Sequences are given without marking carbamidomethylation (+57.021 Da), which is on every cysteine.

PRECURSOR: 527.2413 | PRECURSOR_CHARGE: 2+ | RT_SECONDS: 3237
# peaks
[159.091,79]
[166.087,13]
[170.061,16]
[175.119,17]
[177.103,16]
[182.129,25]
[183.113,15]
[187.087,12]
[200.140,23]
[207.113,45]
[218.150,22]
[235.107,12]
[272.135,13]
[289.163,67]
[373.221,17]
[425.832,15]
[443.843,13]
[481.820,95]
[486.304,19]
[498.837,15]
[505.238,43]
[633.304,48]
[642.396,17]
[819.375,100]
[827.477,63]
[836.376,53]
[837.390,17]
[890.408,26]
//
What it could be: {"YAWQTDNR": 0.99}
Modified residues: none
Precursor error: +0.5 ppm
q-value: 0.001
Annotation: 175.119 (y1) | 289.163 (y2) | 505.238 (y4) | 633.304 (y5) | 819.375 (y6) | 890.408 (y7) | 235.107 (b2) | 272.135 (y2-NH3) | 207.113 (a2) | 159.091 (immonium W)

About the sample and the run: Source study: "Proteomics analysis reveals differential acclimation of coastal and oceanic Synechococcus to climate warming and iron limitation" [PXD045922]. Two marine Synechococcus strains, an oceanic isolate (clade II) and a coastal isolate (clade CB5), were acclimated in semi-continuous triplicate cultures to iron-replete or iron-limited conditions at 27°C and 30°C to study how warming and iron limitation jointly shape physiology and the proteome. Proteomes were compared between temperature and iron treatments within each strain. Cells filtered onto 0.2 µm filters, proteins extracted in HEPES buffer and digested with trypsin on magnetic beads; nano reverse-phase C18 LC with 220 min gradient on Q Exactive, data-dependent top-15 MS/MS; spectral counting. Sample details: organism: Synechococcus sp; material: cells; medium: Aquil synthetic seawater. Digestion: trypsin. The instrument in this experiment was Q Exactive.